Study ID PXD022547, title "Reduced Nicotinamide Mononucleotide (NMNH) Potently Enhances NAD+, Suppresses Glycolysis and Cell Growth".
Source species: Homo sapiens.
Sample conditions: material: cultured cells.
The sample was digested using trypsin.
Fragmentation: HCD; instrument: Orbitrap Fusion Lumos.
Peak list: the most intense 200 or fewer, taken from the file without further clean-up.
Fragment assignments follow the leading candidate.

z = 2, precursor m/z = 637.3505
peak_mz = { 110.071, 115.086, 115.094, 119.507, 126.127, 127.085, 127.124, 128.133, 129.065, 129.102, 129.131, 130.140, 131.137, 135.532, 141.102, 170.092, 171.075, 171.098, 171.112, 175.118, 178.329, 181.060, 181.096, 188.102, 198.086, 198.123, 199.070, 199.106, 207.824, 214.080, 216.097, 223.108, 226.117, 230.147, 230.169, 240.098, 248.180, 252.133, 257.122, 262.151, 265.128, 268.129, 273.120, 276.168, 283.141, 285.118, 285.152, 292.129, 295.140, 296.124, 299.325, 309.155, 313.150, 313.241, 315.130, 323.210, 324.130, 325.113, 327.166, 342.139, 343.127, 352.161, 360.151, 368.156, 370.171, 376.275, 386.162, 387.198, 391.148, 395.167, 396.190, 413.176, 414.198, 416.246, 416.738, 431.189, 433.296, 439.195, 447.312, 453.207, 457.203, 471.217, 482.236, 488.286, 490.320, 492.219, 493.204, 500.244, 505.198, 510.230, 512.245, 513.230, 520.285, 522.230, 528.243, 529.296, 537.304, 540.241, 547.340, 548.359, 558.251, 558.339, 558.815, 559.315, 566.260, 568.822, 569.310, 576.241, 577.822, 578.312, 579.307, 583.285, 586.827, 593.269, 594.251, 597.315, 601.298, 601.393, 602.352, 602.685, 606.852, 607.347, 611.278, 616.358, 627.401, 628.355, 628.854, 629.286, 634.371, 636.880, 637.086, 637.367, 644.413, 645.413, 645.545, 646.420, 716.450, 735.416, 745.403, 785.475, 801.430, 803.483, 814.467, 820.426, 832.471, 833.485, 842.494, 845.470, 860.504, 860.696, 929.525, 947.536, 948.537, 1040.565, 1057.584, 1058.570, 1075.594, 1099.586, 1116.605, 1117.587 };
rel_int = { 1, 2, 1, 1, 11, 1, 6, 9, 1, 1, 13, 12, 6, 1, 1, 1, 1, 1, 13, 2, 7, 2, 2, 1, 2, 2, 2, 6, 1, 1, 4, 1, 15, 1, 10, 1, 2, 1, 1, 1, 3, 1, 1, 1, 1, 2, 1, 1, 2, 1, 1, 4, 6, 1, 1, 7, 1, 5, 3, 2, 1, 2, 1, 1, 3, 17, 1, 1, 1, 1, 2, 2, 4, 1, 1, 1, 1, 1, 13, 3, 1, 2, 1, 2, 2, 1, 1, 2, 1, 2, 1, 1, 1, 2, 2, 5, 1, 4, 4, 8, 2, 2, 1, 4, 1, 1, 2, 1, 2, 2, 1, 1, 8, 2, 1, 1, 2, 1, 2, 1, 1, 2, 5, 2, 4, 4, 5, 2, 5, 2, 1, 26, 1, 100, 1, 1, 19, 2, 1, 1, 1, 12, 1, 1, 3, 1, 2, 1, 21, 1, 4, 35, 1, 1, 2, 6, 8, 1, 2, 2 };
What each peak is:
376.275: y1 +K(tmt)
447.312: y2 +A
548.359: y3 +T
645.413: y4 +P
716.450: y5 +A
803.483: y6 +S
860.504: y7 +G
947.536: y8 +S
1075.594: y9 +Q
586.827: y10 2+ +P
199.106: b2 +TP
327.166: b3 +Q
414.198: b4 +S
471.217: b5 +G
558.251: b6 +S
629.286: b7 +A
627.401: y4-H2O
785.475: y6-H2O
842.494: y7-H2O
929.525: y8-H2O
1057.584: y9-H2O
1058.570: y9-NH3
529.296: y9-H2O 2+
577.822: y10-H2O 2+
578.312: y10-NH3 2+
181.096: b2-H2O
309.155: b3-H2O
396.190: b4-H2O
453.207: b5-H2O
540.241: b6-H2O
611.278: b7-H2O
171.112: a2
601.298: a7
188.102: internal QS-CO
198.086: internal QS-H2O
198.123: internal PQ-CO
216.097: internal QS
226.117: internal PQ
273.120: internal QSG
295.140: internal PQS-H2O
313.150: internal PQS
360.151: internal QSGS
370.171: internal PQSG
457.203: internal PQSGS
528.243: internal PQSGSA
230.169: whole tag
126.127: reporter
127.124: reporter
128.133: reporter
129.131: reporter
130.140: reporter
131.137: reporter
646.420: y4 13C
948.537: y8 13C
Match: TPQSGSAPTAK(tmt) (99%)
Modified residues: a TMT 6/10/11-plex tag on K11
Formula: C51[13C]4H93N14[15N]O19
Precursor error: -1.0 ppm
Matched intensity: 70%
Protein: Coiled-coil and C2 domain-containing protein 1A (CC2D1A, Q6P1N0)
Taxon: Homo sapiens
Measured neutral mass: 1272.686 Da
Order not fixed by the main ion series: none